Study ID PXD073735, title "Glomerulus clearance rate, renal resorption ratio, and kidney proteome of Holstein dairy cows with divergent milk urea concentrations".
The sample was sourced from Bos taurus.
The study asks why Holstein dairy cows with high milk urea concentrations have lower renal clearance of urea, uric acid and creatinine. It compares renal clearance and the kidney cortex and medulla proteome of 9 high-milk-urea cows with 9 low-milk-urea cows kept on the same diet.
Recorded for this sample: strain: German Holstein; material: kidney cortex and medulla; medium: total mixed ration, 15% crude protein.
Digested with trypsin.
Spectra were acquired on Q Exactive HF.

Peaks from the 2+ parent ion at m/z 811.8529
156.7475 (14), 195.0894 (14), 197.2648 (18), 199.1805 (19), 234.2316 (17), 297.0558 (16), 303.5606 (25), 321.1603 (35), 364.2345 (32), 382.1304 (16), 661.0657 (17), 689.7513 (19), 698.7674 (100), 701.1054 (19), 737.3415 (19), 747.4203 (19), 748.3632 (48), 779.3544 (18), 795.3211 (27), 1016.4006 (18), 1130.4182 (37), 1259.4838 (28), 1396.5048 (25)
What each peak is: 321.16 is y2, 795.32 is y6, 1130.42 is y9, 1259.48 is y10, 1396.50 is y11, 698.77 is y11(2+), 364.23 is b3, 689.75 is y11-H2O(2+), 199.18 is a2
Top candidate: IIHEDGYSEEEC[Propionamide]K (very likely)
Molecular formula: C68H103N17O27S | Bonds covered: 5 of 12 | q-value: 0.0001 | Residues whose order the peaks leave open: D5-Y7, S8-E11, C12-K13